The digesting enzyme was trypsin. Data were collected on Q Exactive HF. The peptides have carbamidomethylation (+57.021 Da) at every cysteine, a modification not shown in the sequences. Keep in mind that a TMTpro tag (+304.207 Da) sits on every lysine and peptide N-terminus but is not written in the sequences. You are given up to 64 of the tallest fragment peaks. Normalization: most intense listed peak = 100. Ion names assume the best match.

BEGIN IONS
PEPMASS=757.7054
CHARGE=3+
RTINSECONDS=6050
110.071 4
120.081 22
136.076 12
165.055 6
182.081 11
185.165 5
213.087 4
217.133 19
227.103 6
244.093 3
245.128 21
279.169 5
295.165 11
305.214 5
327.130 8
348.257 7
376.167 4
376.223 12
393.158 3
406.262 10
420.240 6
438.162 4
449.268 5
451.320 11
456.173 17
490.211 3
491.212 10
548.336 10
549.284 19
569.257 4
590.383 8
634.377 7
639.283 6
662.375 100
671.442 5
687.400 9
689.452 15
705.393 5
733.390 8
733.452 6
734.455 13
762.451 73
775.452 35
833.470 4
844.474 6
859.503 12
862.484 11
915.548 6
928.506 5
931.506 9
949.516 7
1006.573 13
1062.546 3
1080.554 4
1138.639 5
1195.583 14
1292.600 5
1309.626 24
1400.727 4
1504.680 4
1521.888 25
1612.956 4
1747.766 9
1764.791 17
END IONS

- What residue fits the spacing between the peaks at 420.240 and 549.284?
  Observed 129.044, residue mass 129.043, matched to glutamate (E).

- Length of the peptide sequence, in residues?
  Length: 17 residues.

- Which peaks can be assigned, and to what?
  y1 +Y = 182.081 | y2 +L = 295.165 | b1 +D = 420.240 | b2 +E = 549.284 | b4 +II = 775.452 | b5 +S = 862.484 | b6 +S = 949.516 | b7 +M = 1080.554 | b8 +D = 1195.583 | b9 +N = 1309.626 | b13 = 1764.791 | y3-H2O = 376.223 | b5-H2O = 844.474 | b6-H2O = 931.506 | b7-H2O = 1062.546 | b9-NH3 = 1292.600 | b11-NH3 = 1504.680 | b13-NH3 = 1747.766 | a3 = 634.377 | internal PD = 213.087 | internal NE = 244.093 | internal DNP = 327.130 | internal PDNE = 456.173 | internal PDNEI = 569.257 | imm(Y) = 136.076 | whole tag = 305.214

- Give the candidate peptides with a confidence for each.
  DEIISSMDNPDNEIVLY
How sure: 0.99
Not ruled out: -

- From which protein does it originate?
  NEDD8-activating enzyme E1 regulatory subunit (Nae1, Q9Z1A5), residues 410 to 426; it is shared, with other genes numbering 1.

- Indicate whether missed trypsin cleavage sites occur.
  None.

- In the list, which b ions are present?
  b1, b2, b4, b5, b6, b7, b8, b9 and b13.